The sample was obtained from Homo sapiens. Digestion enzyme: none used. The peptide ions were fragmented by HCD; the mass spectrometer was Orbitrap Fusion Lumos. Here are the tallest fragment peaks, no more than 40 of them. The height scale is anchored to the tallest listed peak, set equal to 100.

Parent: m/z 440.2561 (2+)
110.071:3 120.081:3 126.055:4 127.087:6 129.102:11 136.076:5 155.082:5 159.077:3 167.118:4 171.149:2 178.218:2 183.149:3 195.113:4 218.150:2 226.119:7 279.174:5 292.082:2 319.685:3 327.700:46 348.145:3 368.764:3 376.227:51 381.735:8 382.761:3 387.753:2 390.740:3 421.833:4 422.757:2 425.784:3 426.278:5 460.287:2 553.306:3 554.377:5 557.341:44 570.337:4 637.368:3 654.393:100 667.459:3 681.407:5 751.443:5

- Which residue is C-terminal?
  It is leucine or isoleucine (L/I).

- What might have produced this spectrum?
  AGPPPTRAL
Posterior probability: 98%
Next best: -

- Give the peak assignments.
  y6 654.39
y7^2+ 376.23
y6^2+ 327.70
y5 557.34
b3 226.12
GP-28 internal 127.09
GP internal 155.08
y7 751.44
y5^2+ 279.17
PP internal 195.11
PP-28 internal 167.12
y6-17 637.37
y4 460.29

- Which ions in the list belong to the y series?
  y4, y5, y6 and y7.